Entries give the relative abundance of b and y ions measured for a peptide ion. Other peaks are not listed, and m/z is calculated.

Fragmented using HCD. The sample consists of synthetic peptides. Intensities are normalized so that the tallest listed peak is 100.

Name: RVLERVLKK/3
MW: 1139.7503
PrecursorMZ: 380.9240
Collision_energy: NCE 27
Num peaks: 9
147.113 15 y1
275.208 1 y2
322.234 2 y5^2
327.706 5 b5^2
377.240 4 b6^2
433.782 12 b7^2
443.298 5 y7^2
492.832 1 y8^2
497.830 100 b8^2

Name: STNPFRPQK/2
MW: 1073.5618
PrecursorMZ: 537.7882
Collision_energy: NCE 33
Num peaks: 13
147.113 13 y1
189.087 13 b2
303.130 2 b3
372.224 9 y3
386.727 35 y6^2
443.748 14 y7^2
494.272 2 y8^2
528.325 6 y4
675.394 14 y5
703.352 6 b6
772.446 100 y6
886.489 27 y7
928.464 2 b8

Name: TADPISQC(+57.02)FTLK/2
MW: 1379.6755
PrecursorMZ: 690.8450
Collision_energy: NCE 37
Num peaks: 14
147.113 16 y1
173.092 53 b2
260.197 9 y2
288.119 32 b3
361.245 17 y3
385.172 6 b4
508.313 14 y4
547.289 10 y9^2
668.344 26 y5
796.402 11 y6
883.434 100 y7
996.518 24 y8
1093.571 36 y9
1208.598 6 y10

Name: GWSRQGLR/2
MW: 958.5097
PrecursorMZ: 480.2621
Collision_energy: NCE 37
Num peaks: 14
175.119 100 y1
244.108 54 b2
288.203 6 y2
315.196 4 y5^2
331.140 2 b3
345.224 22 y3
358.712 6 y6^2
451.751 4 y7^2
473.283 41 y4
487.241 20 b4
615.300 4 b5
672.321 26 b6
716.416 13 y6
785.405 26 b7

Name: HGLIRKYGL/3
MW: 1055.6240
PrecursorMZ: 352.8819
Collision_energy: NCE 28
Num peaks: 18
132.102 53 y1
189.123 25 y2
195.088 42 b2
289.182 10 b5^2
308.172 20 b3
318.695 3 y5^2
352.187 4 y3
375.237 14 y6^2
421.256 27 b4
431.779 11 y7^2
434.761 26 b7^2
460.290 100 y8^2
463.272 65 b8^2
480.282 6 y4
577.357 4 b5
636.383 22 y5
705.452 6 b6
749.467 32 y6

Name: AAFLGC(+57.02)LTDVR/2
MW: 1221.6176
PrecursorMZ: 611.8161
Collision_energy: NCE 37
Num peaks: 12
143.081 13 b2
175.119 17 y1
274.187 100 y2
290.150 36 b3
382.192 1 y6^2
389.214 6 y3
490.262 9 y4
603.346 12 y5
763.377 14 y6
820.398 98 y7
933.482 28 y8
1080.551 7 y9

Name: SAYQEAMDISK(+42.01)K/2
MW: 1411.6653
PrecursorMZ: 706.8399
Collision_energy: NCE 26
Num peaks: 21
147.113 10 y1
159.076 10 b2
317.218 12 y2
322.140 22 b3
404.250 42 y3
417.723 1 y7^2
450.198 10 b4
517.334 20 y4
546.274 13 y9^2
579.241 13 b5
627.805 35 y10^2
632.361 35 y5
650.278 9 b6
763.402 47 y6
781.319 4 b7
834.439 83 y7
896.345 5 b8
963.482 100 y8
1009.430 3 b9
1091.540 37 y9
1254.604 11 y10

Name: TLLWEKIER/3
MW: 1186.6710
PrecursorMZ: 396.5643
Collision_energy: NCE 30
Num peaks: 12
175.119 20 y1
215.139 20 b2
273.174 6 y4^2
304.162 10 y2
337.695 1 y5^2
417.246 27 y3
430.735 59 y6^2
487.277 56 y7^2
543.819 10 y8^2
545.341 49 y4
674.383 100 y5
860.462 40 y6

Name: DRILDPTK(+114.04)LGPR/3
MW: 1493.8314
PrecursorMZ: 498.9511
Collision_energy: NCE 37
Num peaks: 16
175.119 8 y1
272.135 7 b2
272.172 7 y2
329.193 38 y3
342.711 1 y5^2
385.219 7 b3
393.235 1 y6^2
441.761 12 y7^2
442.277 53 y4
498.303 19 b4
613.330 100 b5
684.415 26 y5
710.383 3 b6
785.463 19 y6
811.431 6 b7
882.516 4 y7

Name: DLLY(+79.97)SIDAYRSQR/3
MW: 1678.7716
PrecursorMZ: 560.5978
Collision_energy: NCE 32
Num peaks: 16
175.119 6 y1
229.118 24 b2
303.178 1 y2
342.202 3 b3
355.191 2 y5^2
390.210 2 y3
390.709 29 y6^2
448.223 11 y7^2
504.765 8 y8^2
546.311 1 y4
548.281 45 y9^2
669.796 100 y10^2
672.264 3 b5
709.374 2 y5
726.338 93 y11^2
780.411 4 y6